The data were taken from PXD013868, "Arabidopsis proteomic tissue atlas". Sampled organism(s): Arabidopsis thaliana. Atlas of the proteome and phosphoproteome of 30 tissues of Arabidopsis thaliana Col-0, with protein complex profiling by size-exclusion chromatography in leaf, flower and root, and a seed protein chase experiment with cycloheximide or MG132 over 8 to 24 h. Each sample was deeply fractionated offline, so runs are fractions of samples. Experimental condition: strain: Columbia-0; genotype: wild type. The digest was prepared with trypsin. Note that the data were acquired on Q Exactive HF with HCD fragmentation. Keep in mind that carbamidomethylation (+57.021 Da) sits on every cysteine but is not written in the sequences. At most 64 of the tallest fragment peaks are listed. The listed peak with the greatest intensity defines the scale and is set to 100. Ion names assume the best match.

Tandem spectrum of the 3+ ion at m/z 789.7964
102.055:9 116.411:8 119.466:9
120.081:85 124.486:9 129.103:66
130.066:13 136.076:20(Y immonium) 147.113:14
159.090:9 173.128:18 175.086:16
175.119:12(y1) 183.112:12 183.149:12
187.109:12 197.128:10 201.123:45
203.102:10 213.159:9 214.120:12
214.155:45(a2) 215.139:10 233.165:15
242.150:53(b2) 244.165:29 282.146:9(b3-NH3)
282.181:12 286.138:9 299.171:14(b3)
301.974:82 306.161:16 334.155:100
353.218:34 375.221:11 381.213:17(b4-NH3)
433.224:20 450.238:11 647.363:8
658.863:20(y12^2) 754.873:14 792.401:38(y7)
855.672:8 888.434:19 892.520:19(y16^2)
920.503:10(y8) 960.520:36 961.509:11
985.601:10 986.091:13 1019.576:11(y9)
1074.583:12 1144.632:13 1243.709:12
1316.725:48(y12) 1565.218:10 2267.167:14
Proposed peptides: {"QLGVSVIQLLPSLVKPAQSYAR": 0.90}
Molecular formula: C108H183N29O30
Calculated monoisotopic mass: 2366.3686 Da
Precursor error: -0.5 ppm
Bond coverage: 8 of 21
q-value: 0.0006
Precursor neutral mass: 2366.367 Da